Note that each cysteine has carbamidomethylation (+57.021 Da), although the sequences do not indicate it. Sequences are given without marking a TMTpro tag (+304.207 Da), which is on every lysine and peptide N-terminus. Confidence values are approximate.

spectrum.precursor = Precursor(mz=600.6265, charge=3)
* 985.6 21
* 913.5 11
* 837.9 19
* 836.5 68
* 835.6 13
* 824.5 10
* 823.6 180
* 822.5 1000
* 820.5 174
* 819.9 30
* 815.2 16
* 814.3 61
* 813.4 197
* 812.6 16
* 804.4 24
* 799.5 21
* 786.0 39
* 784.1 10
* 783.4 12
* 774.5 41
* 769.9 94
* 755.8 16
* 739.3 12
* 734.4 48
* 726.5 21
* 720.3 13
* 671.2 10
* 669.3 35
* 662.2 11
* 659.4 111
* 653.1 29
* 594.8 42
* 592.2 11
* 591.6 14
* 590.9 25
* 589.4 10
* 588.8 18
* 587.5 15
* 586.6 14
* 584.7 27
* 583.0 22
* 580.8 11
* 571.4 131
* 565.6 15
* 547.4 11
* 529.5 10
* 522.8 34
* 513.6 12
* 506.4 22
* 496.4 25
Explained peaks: 496.4 = y4, 506.4 = b3, 571.4 = b9++, 653.1 = b10++, 659.4 = y5, 669.3 = b4, 726.5 = b5, 734.4 = b11++, 769.9 = b12++, 774.5 = y6, 813.4 = b13++
ID: SGGYGGSRDYYASR (confidence 0.99)
Formula: C71[13C]7H115N21[15N]2O26
Precursor mass error: +1.0 ppm
Cleavages seen: 9 of 13
Organism: Mus musculus

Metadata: Species: Mus musculus. Conditions of this sample: material: retina; mixed conditions: nine mouse strains at 4, 12 and 18 months, both sexes, plus pooled carrier channel. Proteolytic enzyme: trypsin. Measured on Orbitrap Eclipse (CID). Fragments were measured at unit resolution, so match them within 0.5 m/z.